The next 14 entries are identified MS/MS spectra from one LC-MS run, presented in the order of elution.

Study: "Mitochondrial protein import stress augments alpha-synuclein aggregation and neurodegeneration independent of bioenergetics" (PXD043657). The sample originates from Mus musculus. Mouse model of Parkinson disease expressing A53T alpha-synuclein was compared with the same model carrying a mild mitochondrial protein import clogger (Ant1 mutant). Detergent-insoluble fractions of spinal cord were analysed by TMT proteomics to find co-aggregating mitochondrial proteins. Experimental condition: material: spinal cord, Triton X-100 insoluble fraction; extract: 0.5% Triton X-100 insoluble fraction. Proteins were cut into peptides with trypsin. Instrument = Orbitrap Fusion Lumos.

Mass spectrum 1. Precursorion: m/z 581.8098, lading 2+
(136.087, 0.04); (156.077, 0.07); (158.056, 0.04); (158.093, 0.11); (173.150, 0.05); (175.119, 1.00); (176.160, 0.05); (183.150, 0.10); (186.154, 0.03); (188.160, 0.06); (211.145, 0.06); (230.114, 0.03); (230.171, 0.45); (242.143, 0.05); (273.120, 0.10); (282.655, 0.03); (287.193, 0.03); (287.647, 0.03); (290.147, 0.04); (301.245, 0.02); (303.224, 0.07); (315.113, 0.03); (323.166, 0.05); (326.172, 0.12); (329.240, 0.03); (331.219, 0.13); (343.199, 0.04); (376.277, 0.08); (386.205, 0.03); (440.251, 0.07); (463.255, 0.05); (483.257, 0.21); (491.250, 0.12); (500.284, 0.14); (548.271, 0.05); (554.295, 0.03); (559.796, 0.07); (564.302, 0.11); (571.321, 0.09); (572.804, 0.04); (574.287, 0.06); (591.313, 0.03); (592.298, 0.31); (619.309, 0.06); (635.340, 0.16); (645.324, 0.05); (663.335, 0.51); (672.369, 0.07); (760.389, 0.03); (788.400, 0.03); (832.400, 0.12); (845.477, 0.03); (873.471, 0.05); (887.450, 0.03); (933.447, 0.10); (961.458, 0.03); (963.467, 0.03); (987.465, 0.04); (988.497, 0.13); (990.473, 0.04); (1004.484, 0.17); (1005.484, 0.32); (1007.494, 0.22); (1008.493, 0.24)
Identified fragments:
ion	m/z
y1-NH3	158.093
y1	175.119
int. PL-CO	183.150
int. PL	211.145
cleaved tag	230.171
y2-NH3	273.120
y2	290.147
a1	303.224
int. PLD	326.172
b1	331.219
y3-NH3	386.205
a2	463.255
y4-NH3	483.257
b2	491.250
y4	500.284
y5-NH3	554.295
a3	564.302
y5	571.321
parent-H2O²⁺	572.804
b3-H2O	574.287
b3	592.298
a4	635.340
b4-H2O	645.324
b4	663.335
y6	672.369
b5	760.389
y7	832.400
a6	845.477
b6	873.471
b7	988.497
Putative peptide: (+229.16)-TC(+57.02)TAPLDR [99%]
Bonds covered: 7 of 7
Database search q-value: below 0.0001

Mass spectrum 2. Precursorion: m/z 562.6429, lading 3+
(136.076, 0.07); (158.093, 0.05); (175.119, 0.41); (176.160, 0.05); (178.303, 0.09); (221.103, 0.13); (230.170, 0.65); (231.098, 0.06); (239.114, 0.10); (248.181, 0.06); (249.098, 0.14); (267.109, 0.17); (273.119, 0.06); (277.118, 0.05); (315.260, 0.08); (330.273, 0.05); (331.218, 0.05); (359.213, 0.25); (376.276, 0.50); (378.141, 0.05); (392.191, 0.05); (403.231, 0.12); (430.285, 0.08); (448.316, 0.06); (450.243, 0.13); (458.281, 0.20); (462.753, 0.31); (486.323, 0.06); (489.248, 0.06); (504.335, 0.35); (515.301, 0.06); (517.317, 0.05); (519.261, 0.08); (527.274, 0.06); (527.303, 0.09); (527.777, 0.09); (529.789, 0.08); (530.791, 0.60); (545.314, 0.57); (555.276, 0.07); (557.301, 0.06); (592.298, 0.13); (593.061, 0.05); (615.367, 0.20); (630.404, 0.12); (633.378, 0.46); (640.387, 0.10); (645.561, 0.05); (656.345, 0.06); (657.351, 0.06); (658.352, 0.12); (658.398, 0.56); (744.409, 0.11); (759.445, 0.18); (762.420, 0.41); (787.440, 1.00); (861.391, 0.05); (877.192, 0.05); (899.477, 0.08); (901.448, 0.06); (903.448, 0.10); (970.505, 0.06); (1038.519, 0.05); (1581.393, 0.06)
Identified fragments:
ion	m/z
cleaved tag	230.170
int. EH-CO	239.114
int. EH-H2O	249.098
int. EH	267.109
a1	331.218
b1	359.213
y1	376.276
a2	430.285
y5²⁺	450.243
b2	458.281
b6²⁺	462.753
y2-H2O	486.323
y2	504.335
a3	517.317
b7²⁺	527.274
b3-H2O	527.303
b3	545.314
y3-H2O	615.367
a4	630.404
y3	633.378
b4-H2O	640.387
b4	658.398
y4-H2O	744.409
a5	759.445
y4	762.420
b5	787.440
y5	899.477
Putative peptide: (+229.16)-EVSLEHEEQK(+229.16) [99%]
Bonds covered: 9 of 9
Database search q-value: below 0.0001

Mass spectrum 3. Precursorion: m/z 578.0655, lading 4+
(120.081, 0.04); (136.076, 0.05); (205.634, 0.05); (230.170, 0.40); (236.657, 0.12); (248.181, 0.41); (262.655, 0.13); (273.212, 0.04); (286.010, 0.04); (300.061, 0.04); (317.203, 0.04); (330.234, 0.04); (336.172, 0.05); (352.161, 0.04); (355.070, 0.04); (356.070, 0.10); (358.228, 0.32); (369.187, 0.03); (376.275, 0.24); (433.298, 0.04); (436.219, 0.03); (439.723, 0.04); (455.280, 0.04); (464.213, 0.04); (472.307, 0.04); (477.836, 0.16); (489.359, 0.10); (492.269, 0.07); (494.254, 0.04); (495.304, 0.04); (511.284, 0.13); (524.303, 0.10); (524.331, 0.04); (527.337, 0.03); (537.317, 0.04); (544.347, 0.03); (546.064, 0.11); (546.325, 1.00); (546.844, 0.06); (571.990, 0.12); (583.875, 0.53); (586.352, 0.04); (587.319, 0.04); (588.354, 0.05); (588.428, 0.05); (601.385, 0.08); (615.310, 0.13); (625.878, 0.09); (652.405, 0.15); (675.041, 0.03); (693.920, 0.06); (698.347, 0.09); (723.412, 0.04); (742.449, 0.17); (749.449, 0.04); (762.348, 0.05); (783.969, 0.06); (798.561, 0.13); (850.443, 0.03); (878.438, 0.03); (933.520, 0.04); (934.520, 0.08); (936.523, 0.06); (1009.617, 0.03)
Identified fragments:
ion	m/z
cleaved tag	230.170
a1	330.234
b1	358.228
int. PDR	369.187
y1	376.275
b2	455.280
y6²⁺	477.836
y2	489.359
y8²⁺	583.875
a3	587.319
y3	588.428
b3	615.310
y9²⁺	652.405
b4-CH4SO	698.347
b4	762.348
y5	798.561
Putative peptide: (+229.16)-QPC(+57.02)M(+15.99)PM(+15.99)HPDRPLVIK(+229.16) [99%]
Bonds covered: 11 of 14
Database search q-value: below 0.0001

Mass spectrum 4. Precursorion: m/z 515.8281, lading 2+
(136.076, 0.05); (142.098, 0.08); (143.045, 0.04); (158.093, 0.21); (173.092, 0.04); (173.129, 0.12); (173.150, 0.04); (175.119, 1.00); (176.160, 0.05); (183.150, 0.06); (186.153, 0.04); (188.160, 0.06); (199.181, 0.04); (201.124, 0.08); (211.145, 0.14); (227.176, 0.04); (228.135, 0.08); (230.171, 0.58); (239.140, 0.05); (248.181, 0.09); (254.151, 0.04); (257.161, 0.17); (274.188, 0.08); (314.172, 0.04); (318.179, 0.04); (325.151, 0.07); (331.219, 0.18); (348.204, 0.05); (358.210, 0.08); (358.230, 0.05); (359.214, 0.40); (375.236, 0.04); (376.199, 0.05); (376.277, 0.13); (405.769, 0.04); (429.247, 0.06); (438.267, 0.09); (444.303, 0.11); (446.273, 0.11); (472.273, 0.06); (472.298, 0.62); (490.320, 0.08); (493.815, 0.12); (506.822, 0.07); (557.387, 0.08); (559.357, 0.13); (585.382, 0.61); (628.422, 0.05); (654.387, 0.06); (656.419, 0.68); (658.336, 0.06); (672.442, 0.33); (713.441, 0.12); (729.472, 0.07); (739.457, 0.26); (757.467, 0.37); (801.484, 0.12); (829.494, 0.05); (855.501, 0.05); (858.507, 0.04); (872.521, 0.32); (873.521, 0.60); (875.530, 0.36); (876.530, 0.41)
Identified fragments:
ion	m/z
y1-NH3	158.093
int. AT	173.092
int. TV-CO	173.129
y1	175.119
int. LI-CO	199.181
int. TV	201.124
int. LI	227.176
cleaved tag	230.171
y2-NH3	257.161
y2	274.188
a1	331.219
y3-NH3	358.210
b1	359.214
y3	375.236
y4-NH3	429.247
a2	444.303
y4	446.273
b2	472.298
parent-H2O²⁺	506.822
a3	557.387
y5	559.357
b3	585.382
a4	628.422
b4	656.419
y6	672.442
a5	729.472
b5-H2O	739.457
b5	757.467
Putative peptide: (+229.16)-ELIATVR [99%]
Bonds covered: 6 of 6
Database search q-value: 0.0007

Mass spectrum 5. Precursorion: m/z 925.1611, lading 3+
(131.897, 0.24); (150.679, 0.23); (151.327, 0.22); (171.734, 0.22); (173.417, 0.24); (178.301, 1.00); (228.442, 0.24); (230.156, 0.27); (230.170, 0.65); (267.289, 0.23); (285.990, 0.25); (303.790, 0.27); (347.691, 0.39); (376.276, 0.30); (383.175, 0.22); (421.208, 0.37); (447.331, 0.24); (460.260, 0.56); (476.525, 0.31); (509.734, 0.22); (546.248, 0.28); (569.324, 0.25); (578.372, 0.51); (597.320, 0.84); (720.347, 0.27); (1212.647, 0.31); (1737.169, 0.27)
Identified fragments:
ion	m/z
cleaved tag	230.170
b4²⁺	347.691
y1	376.276
b5²⁺	421.208
b2	460.260
a3	569.324
y3	578.372
b3	597.320
Putative peptide: (+229.16)-TEHPM(+15.99)IGTTNQGQIQTNVTTK(+229.16) [90%]
Bonds covered: 6 of 20
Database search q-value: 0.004

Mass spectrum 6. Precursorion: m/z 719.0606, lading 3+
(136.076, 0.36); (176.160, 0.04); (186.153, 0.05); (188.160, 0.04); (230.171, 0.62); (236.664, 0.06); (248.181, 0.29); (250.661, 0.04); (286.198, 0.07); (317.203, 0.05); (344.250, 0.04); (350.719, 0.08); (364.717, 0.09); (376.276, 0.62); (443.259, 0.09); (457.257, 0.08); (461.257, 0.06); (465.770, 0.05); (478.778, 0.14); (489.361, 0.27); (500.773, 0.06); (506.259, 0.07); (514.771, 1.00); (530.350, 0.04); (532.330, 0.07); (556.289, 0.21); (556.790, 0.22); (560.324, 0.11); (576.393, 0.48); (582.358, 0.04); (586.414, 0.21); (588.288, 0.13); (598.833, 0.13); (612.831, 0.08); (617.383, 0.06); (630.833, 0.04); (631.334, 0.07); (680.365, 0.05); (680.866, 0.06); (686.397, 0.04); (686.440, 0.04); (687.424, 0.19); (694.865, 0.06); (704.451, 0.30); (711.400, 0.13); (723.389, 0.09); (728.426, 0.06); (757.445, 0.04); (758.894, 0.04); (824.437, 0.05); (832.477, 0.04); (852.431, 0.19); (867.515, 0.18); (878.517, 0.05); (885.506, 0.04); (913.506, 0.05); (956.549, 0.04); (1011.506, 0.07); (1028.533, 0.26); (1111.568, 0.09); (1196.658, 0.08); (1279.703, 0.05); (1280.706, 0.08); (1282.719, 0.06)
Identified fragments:
ion	m/z
imm(Y)	136.076
cleaved tag	230.171
b2²⁺	250.661
b4²⁺	364.717
y1	376.276
b6²⁺	457.257
y2	489.361
b7-NH3²⁺	506.259
b7²⁺	514.771
y3	576.393
b3-NH3	582.358
b8²⁺	588.288
y8-H2O²⁺	612.831
y4-H2O	686.440
y4-NH3	687.424
y4	704.451
b4-NH3	711.400
b4	728.426
y5	867.515
a6	885.506
b6	913.506
b7-NH3	1011.506
b7	1028.533
b8-CH4SO	1111.568
Putative peptide: (+229.16)-RNVEGQDM(+15.99)LYQSLK(+229.16) [99%]
Bonds covered: 10 of 13
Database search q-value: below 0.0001
Another precursor seems to contribute: (+229.16)-SGSVYEPLK(+229.16), 2+, precursor 719.42. Ions: b3 461.257, b4 560.324, y3 586.414, b5 723.389, b6 852.431, y5 878.517

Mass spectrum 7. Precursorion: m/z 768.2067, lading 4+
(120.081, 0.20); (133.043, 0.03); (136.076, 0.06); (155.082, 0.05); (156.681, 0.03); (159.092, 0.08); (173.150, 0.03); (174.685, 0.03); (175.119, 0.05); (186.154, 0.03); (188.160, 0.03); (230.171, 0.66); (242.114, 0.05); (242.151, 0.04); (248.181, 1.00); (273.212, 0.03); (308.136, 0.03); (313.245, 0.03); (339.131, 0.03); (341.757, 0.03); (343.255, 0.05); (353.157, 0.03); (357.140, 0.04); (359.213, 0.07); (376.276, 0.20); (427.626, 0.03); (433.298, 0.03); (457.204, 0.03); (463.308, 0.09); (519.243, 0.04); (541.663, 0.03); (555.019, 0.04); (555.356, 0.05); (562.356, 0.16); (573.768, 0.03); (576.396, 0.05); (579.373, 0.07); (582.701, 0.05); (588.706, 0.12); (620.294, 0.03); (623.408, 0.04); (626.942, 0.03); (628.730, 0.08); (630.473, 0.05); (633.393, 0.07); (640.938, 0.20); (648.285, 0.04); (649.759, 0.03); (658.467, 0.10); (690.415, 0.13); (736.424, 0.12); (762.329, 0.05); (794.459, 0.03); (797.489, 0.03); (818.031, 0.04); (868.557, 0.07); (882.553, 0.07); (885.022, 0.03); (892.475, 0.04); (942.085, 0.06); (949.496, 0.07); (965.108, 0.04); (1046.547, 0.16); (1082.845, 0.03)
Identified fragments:
ion	m/z
imm(F)	120.081
imm(W)	159.092
cleaved tag	230.171
int. PGS	242.114
a1	273.212
int. PGSD	357.140
y1	376.276
b6³⁺	427.626
b10³⁺	555.019
b10³⁺ 13C	555.356
y2	562.356
b11³⁺	588.706
int. K(+229.16)PPA	623.408
a2	630.473
y3	633.393
b6²⁺	640.938
b2	658.467
y4	690.415
b11²⁺	882.553
y6	892.475
y7	949.496
y8	1046.547
Putative peptide: (+229.16)-AK(+229.16)PPAK(+229.16)PPTSTFLPGSDGAWK(+229.16) [99%]
Bonds covered: 11 of 20
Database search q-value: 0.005

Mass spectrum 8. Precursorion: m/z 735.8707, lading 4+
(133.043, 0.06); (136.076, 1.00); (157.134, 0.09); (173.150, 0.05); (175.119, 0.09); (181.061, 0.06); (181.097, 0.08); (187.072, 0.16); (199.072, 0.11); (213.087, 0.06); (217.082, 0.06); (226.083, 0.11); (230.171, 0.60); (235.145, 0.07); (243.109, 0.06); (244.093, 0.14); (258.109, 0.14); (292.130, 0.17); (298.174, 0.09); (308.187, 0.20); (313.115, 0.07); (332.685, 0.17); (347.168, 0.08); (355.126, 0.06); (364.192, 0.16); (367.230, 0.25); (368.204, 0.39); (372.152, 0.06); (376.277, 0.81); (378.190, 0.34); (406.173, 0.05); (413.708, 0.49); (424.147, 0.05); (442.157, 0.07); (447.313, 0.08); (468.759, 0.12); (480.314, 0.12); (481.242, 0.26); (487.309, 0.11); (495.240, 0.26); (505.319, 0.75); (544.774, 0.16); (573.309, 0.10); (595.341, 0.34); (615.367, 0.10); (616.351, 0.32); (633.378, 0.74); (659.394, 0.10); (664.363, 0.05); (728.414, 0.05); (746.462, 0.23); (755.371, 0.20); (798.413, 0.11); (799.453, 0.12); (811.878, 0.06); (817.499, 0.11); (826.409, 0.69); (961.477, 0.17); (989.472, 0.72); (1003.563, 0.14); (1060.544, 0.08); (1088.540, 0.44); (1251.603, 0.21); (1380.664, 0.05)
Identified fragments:
ion	m/z
imm(C(cam))	133.043
imm(Y)	136.076
int. GE	187.072
int. ES-H2O	199.072
int. ES	217.082
int. NE-H2O	226.083
cleaved tag	230.171
int. QN	243.109
int. NE	244.093
int. QE	258.109
int. YQ	292.130
b3²⁺	298.174
y3-H2O²⁺	308.187
b1	367.230
int. QNE	372.152
y1	376.277
b4²⁺	378.190
int. YQN	406.173
b5²⁺	413.708
b2	480.314
y2-H2O	487.309
b6²⁺	495.240
y2	505.319
b7²⁺	544.774
b3	595.341
y3-H2O	615.367
y3	633.378
y4	746.462
b4	755.371
a5	798.413
b11²⁺	811.878
y5	817.499
b5	826.409
a6	961.477
b6	989.472
y7	1003.563
a7	1060.544
b7	1088.540
b8	1251.603
Putative peptide: (+229.16)-HIDC(+57.02)AYVYQNESEVGEAIQEK(+229.16) [98%]
Bonds covered: 15 of 20
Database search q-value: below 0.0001

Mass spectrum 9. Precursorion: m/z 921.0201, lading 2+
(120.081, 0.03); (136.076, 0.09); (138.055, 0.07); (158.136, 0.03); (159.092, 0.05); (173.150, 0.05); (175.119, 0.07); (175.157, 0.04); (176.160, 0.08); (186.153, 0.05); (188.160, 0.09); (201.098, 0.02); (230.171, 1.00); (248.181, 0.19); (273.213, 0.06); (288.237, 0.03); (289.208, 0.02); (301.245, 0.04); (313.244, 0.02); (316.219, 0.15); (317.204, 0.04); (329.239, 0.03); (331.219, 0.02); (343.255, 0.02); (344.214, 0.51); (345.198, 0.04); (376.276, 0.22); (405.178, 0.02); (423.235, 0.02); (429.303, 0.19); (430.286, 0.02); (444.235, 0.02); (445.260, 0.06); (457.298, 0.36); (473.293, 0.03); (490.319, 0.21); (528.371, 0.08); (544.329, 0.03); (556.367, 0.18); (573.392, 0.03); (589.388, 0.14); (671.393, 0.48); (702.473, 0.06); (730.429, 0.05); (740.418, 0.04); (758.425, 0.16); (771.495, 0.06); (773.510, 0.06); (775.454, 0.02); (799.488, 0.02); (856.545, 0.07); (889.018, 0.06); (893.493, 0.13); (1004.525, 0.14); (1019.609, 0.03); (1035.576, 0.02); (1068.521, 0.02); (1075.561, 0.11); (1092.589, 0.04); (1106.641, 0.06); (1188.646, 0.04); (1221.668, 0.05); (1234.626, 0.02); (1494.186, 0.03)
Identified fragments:
ion	m/z
imm(Y)	136.076
cleaved tag	230.171
a1	316.219
b1	344.214
y1	376.276
a2	429.303
b2	457.298
y2-NH3	473.293
y2	490.319
a3	528.371
b3	556.367
y3	589.388
b4	671.393
y4	702.473
a5	730.429
b5-H2O	740.418
b5	758.425
y5	773.510
y6-CH4SO	856.545
parent-CH4SO²⁺	889.018
b7-CH4SO	1004.525
y7-CH4SO	1019.609
b7	1068.521
b8-CH4SO	1075.561
y8-CH4SO	1106.641
b9-CH4SO	1188.646
y9-CH4SO	1221.668
b9-H2O	1234.626
Putative peptide: (+229.16)-NLVDSYM(+15.99)AIVNK(+229.16) [99%]
Bonds covered: 10 of 11
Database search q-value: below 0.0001

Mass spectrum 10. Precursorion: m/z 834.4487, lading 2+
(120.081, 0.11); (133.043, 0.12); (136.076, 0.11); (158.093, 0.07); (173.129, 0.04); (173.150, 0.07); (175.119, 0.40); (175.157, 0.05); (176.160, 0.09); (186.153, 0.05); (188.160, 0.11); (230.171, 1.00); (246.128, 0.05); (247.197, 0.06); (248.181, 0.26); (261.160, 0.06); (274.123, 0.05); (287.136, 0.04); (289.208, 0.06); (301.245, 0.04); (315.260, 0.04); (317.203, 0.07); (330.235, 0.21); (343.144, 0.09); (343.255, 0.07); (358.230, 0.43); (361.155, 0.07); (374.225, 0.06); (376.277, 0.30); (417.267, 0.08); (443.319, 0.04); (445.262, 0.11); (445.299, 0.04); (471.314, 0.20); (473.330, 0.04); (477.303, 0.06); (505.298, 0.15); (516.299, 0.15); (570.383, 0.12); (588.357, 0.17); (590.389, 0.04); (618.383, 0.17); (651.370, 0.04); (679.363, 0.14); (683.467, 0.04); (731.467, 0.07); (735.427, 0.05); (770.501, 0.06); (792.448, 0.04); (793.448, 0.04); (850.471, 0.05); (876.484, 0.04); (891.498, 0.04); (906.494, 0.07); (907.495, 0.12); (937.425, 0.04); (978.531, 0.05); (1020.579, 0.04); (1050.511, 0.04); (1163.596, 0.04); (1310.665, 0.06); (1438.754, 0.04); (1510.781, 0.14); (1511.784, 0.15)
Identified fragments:
ion	m/z
imm(F)	120.081
imm(C(cam))	133.043
y1-NH3	158.093
y1	175.119
cleaved tag	230.171
y2-NH3	287.136
a1	330.235
int. IC(+57.02)S-H2O	343.144
b1	358.230
int. IC(+57.02)S	361.155
a2	477.303
b2	505.298
a3	590.389
b3	618.383
b4	731.467
b5	891.498
y7	937.425
b6	978.531
y8	1050.511
y9	1163.596
y10	1310.665
Putative peptide: (+229.16)-QFLIC(+57.02)SIC(+57.02)LER [99%]
Bonds covered: 7 of 10
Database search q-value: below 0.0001

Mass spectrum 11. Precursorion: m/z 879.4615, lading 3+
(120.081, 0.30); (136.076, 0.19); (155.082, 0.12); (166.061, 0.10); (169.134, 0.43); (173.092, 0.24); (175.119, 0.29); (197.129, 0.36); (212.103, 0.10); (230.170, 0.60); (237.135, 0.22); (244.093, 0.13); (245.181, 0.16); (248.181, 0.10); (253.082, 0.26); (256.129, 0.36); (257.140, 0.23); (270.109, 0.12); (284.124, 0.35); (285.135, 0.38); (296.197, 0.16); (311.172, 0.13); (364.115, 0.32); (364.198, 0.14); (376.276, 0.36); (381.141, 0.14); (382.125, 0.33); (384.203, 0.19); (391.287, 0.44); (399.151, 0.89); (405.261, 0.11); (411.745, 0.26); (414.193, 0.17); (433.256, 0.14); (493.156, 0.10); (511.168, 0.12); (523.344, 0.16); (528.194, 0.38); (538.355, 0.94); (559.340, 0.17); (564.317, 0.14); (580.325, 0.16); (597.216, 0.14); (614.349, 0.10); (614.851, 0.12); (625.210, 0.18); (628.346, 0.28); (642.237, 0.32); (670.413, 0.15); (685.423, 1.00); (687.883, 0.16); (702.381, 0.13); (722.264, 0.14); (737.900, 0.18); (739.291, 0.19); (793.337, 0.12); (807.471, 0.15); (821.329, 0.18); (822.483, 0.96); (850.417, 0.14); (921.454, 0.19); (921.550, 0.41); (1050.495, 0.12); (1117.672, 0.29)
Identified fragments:
ion	m/z
imm(F)	120.081
imm(Y)	136.076
y1	175.119
cleaved tag	230.170
b7²⁺	564.317
b8²⁺	628.346
y9	850.417
y10	921.454
y11	1050.495
Putative peptide: (+229.16)-QLRELEEQFALEAGGYQAGAAR [90%]
Bonds covered: 6 of 21
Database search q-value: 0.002

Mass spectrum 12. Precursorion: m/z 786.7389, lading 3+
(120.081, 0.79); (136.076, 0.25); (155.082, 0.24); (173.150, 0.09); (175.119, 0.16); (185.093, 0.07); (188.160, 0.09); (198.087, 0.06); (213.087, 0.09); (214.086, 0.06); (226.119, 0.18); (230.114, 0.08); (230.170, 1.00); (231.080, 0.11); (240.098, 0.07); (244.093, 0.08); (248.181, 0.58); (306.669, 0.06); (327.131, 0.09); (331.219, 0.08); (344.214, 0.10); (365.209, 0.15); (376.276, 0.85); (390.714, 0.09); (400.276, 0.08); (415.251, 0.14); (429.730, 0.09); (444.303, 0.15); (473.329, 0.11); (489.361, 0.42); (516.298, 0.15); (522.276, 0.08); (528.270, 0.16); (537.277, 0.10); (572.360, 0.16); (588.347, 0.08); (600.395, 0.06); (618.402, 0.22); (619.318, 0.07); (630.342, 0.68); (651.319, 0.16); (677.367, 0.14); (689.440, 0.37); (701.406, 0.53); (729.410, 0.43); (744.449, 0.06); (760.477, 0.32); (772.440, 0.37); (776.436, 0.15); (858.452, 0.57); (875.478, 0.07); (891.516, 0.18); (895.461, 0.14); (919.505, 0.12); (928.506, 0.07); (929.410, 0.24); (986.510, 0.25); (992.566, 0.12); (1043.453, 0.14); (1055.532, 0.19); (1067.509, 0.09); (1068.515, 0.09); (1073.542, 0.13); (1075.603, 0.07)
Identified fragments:
ion	m/z
imm(F)	120.081
imm(Y)	136.076
y1	175.119
int. PGA	226.119
cleaved tag	230.170
b1	331.219
b2	444.303
b3	572.360
y5	619.318
b4	701.406
a5	744.449
b5	772.440
y7	895.461
b6	919.505
y9	1067.509
y9 13C	1068.515
Putative peptide: (+229.16)-TLQEAFPGAFGDLYTQNTR [99%]
Bonds covered: 10 of 18
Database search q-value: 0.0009
Another precursor seems to contribute: (+229.16)-NATNVEQSFM(+15.99)TMAAEIK(+229.16), 3+, precursor 787.08. Ions: y1 376.276, b2 415.251, y2 489.361, b3 516.298, y3 618.402, b4 630.342, y4 689.440, b5 729.410, y5 760.477, b6 858.452, y6 891.516, b7 986.510, y7 992.566, b8 1073.542

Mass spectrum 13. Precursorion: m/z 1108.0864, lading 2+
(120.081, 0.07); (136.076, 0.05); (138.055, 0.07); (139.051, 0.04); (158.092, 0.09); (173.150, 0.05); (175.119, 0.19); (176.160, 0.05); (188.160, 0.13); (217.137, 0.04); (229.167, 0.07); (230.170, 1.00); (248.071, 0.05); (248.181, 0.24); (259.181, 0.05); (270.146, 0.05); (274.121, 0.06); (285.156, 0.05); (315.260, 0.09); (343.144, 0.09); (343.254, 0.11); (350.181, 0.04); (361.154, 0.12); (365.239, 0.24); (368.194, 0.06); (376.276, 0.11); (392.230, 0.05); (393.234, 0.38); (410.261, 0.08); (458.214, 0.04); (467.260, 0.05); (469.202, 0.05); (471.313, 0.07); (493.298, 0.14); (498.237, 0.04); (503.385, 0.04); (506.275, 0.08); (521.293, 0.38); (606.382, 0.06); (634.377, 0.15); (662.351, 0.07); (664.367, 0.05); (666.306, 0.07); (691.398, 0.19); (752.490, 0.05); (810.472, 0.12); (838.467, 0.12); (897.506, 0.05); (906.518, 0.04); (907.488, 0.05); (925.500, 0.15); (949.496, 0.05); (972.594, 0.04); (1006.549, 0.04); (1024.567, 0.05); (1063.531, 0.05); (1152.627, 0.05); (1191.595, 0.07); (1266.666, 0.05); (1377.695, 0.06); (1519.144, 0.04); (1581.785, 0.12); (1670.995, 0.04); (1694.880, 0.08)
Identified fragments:
ion	m/z
imm(F)	120.081
imm(Y)	136.076
y1-NH3	158.092
y1	175.119
cleaved tag	230.170
int. C(+57.02)S	248.071
int. IC(+57.02)	274.121
int. NGI	285.156
int. IC(+57.02)S-H2O	343.144
int. IC(+57.02)S	361.154
a1	365.239
b1	393.234
a2	493.298
y4	506.275
b2	521.293
a3	606.382
b3	634.377
y5	666.306
b4	691.398
a5	810.472
b5	838.467
a6	897.506
b6-H2O	907.488
b6	925.500
y8	949.496
b7-H2O	1006.549
b7	1024.567
y9	1063.531
b8	1152.627
y10	1191.595
b9	1266.666
y12	1377.695
y14	1581.785
y15	1694.880
Putative peptide: (+229.16)-YQLGFSVQNGIIC(+57.02)SLMR [99%]
Bonds covered: 12 of 16
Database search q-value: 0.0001

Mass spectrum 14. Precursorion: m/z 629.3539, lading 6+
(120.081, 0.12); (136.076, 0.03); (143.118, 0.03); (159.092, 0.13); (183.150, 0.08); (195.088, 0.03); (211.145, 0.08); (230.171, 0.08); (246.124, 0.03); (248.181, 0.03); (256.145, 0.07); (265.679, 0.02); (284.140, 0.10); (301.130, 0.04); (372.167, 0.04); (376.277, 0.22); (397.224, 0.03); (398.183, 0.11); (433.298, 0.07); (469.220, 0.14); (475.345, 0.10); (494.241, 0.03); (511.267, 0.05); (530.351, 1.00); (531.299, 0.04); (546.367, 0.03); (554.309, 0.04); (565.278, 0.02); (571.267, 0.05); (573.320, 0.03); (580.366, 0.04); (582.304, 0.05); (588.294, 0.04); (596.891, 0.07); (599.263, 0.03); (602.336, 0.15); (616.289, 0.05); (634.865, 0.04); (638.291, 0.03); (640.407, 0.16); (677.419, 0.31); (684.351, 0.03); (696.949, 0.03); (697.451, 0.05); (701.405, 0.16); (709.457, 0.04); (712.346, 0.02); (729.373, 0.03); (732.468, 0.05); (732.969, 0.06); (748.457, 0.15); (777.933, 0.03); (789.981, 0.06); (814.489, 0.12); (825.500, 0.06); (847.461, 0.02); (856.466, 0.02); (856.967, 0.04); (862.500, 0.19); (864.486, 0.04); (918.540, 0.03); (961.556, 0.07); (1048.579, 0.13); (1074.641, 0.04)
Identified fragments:
ion	m/z
imm(F)	120.081
imm(W)	159.092
cleaved tag	230.171
y1	376.277
y2	475.345
b3	531.299
y7²⁺	546.367
y8²⁺	596.891
b4	602.336
b10²⁺	634.865
y9²⁺	640.407
y10²⁺	696.949
y10²⁺ 13C	697.451
b5	701.405
y4	709.457
y11²⁺	732.468
y11²⁺ 13C	732.969
y12²⁺	789.981
b6	814.489
y13²⁺	825.500
b15-H2O²⁺	847.461
b15²⁺	856.466
b15²⁺ 13C	856.967
y14²⁺	918.540
b7	961.556
b8	1074.641
Putative peptide: (+229.16)-ETAAVIFLHGLGDTGHSWADALSTIRLPHVK(+229.16) [99%]
Bonds covered: 19 of 30
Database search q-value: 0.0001